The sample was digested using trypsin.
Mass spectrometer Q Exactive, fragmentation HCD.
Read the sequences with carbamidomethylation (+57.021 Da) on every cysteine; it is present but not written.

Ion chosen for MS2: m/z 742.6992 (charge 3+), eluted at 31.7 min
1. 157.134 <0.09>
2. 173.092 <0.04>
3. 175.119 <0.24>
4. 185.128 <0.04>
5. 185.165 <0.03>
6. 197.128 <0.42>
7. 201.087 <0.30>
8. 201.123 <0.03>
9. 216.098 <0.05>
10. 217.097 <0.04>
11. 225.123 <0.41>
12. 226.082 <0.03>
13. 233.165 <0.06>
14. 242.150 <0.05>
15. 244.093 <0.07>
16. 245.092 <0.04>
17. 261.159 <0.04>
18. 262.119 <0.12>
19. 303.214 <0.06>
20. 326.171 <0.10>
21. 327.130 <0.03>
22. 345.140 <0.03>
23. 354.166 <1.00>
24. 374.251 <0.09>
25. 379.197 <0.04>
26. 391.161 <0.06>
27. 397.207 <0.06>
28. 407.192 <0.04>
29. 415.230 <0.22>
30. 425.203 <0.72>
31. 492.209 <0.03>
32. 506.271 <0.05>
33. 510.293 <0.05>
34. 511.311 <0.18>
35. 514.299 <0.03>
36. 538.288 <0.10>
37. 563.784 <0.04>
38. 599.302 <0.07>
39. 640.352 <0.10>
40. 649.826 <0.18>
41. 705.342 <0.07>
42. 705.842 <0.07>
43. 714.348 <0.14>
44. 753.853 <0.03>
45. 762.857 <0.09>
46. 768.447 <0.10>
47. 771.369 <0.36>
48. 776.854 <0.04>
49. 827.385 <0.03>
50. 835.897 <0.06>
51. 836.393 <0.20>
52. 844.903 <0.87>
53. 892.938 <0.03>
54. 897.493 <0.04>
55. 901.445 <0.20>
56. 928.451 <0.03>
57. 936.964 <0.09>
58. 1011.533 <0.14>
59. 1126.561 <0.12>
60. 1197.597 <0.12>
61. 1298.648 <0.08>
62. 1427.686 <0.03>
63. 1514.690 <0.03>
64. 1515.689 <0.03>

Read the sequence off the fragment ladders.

The precursor m/z of 742.6992 at charge 3+ translates to a neutral mass of 2225.076 Da.

The y series goes from the C-terminus, and its starting value is water plus a proton (19.018):
y1 175.119: +156.101 = R
y2 303.214: +128.095 = K
y3 374.251: +71.037 = A
y4 511.311: +137.060 = H
y5 640.352: +129.041 = E
y6 768.447: +128.095 = K
y7 897.493: +129.046 = E
y8 1011.533: +114.040 = N
y9 1126.561: +115.028 = D
y10 1197.597: +71.036 = A
y11 1298.648: +101.051 = T
y12 1427.686: +129.038 = E
Final y -> MH+: 798.40 = a stretch of undetermined residues

Reading the b ions from the N-terminus, with a proton (1.007) as the start:
b(n) 225.123: +224.116 = a stretch of undetermined residues
b(n) 354.166: +129.043 = E
b(n) 425.203: +71.037 = A
b(n) 538.288: +113.085 = L/I

b 538.288 plus y 1427.686 differs from the neutral mass plus two protons by 261.12 = a gap, perhaps F + N

Sequence with mass gaps: (224.116 Da)EAL(261.12 Da)ETADNEKEHAKR. Mass does not tell L from I, so L stands for either.

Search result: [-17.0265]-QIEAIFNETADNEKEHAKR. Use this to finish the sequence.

[-17.0265]-QI accounts for the 224.116 gap (calc. 224.116).
FN accounts for the 261.12 gap (calc. 261.111).
The whole peptide comes to 2225.071 Da, against 2225.076 measured.

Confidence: 99%
Peak annotations:
* 157.134 = AI-CO internal
* 173.092 = TA internal
* 175.119 = y1
* 185.128 = AI internal
* 197.128 = a2
* 201.087 = EA internal
* 216.098 = NE-CO internal
* 225.123 = b2
* 226.082 = NE-H2O internal
* 233.165 = IF-CO internal
* 244.093 = NE internal
* 261.159 = IF internal
* 262.119 = FN internal
* 303.214 = y2
* 326.171 = a3
* 327.130 = NET-H2O internal
* 345.140 = NET internal
* 354.166 = b3
* 374.251 = y3
* 391.161 = FNE internal
* 397.207 = a4
* 407.192 = b4-H2O
* 425.203 = b4
* 492.209 = FNET internal
* 506.271 = y8++
* 510.293 = a5
* 511.311 = y4
* 538.288 = b5
* 563.784 = y9++
* 599.302 = y10++
* 640.352 = y5
* 649.826 = y11++
* 705.342 = y12-H2O++
* 705.842 = y12-H2O++ M+1
* 714.348 = y12++
* 762.857 = y13-NH3++
* 768.447 = y6
* 771.369 = y13++
* 835.897 = y14-H2O++
* 836.393 = y14-NH3++
* 844.903 = y14++
* 892.938 = y15-NH3++
* 897.493 = y7
* 901.445 = y15++
* 936.964 = y16++
* 1011.533 = y8
* 1126.561 = y9
* 1197.597 = y10
* 1298.648 = y11
* 1427.686 = y12